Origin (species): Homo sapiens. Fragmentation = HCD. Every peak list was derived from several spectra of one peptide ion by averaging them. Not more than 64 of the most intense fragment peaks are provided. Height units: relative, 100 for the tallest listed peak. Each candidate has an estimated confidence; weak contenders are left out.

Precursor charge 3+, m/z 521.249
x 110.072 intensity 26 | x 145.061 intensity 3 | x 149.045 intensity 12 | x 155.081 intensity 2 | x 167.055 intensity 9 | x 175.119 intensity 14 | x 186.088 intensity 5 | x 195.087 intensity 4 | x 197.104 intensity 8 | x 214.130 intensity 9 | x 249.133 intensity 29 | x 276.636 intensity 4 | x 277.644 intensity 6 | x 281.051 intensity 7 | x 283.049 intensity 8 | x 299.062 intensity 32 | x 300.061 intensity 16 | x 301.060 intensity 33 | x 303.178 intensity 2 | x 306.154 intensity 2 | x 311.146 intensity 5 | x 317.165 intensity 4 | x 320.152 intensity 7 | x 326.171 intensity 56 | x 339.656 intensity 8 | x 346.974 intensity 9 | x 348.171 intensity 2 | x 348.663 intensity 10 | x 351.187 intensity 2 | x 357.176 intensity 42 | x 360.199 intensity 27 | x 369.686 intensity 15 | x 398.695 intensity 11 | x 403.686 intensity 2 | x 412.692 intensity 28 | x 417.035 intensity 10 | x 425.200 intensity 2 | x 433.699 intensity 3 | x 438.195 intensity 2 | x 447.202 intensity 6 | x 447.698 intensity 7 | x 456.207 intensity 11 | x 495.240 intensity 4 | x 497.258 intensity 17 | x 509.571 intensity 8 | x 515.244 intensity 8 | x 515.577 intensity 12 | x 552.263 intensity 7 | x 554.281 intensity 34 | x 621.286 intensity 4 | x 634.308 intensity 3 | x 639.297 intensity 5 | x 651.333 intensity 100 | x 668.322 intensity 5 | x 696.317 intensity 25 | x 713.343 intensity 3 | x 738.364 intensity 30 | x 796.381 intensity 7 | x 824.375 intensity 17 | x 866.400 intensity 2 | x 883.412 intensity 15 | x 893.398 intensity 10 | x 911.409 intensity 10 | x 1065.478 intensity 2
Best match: GRHGSGSGQSPGHGQR, 99%
Theoretical neutral mass: 1560.7254 Da; Backbone bonds with an ion: 13 of 15; Source protein: Hornerin (HRNR, Q86YZ3); Location: 881-896; Protein's organism: Homo sapiens
Ion assignments:
| m/z | ion |
|---|---|
| 110.072 | immonium H |
| 145.061 | internal GS |
| 155.081 | internal PG |
| 175.119 | y1 |
| 186.088 | internal GQ |
| 195.087 | internal HG |
| 197.104 | b2-17 |
| 214.130 | b2 |
| 249.133 | y4^2 |
| 276.636 | b6^2 |
| 277.644 | y5^2 |
| 303.178 | y2 |
| 311.146 | b7-18^2 |
| 320.152 | b7^2 |
| 326.171 | y6^2 |
| 339.656 | b8-18^2 |
| 348.663 | b8^2 |
| 351.187 | b3 |
| 360.199 | y3 |
| 369.686 | y7^2 |
| 403.686 | b9-18^2 |
| 412.692 | b9^2 |
| 425.200 | y8-17^2 |
| 447.202 | b10-18^2 |
| 447.698 | b10-17^2 |
| 456.207 | b10^2 |
| 495.240 | b5 |
| 497.258 | y4 |
| 515.244 | precursor-18^3 |
| 515.577 | precursor-17^3 |
| 552.263 | b6 |
| 554.281 | y5 |
| 621.286 | b7-18 |
| 634.308 | y6-17 |
| 639.297 | b7 |
| 651.333 | y6 |
| 668.322 | a8 |
| 696.317 | b8 |
| 738.364 | y7 |
| 796.381 | a9 |
| 824.375 | b9 |
| 883.412 | a10 |
| 893.398 | b10-18 |
| 911.409 | b10 |
| 1065.478 | b12 |